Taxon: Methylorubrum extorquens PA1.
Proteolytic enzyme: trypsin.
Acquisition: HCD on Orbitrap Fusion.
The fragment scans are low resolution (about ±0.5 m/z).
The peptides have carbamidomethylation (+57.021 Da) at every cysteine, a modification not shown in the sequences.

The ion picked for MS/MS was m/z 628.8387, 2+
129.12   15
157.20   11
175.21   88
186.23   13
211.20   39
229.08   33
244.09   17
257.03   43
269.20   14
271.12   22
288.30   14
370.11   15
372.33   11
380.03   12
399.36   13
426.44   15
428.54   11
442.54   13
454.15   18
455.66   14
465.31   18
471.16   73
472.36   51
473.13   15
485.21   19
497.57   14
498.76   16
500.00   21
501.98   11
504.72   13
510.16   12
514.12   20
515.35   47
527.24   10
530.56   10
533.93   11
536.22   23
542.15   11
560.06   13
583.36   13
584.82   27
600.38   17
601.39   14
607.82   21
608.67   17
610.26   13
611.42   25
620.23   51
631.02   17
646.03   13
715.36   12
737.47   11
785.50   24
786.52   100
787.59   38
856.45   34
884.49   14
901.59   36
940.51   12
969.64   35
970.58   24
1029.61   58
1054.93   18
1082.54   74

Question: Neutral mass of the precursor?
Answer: It is 1255.663 Da, since (m/z − 1.00728) × 2 gives that value.

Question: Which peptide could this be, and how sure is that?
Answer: ARQDANEALLR
Estimated probability: 99%

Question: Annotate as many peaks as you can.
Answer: y7 (786.52); y1 (175.21); b10 (1082.54); b4 (471.16); y9 (1029.61); prec-H2O++ (620.23); y9++ (515.35); b2-NH3 (211.20); y7 M+1 (787.59); y8 (901.59); b9 (969.64); b8 (856.45); b7 (785.50); b9 M+1 (970.58); y8-NH3 (884.49); y2 (288.30); y5 (601.39); y6 (715.36); y1-H2O (157.20)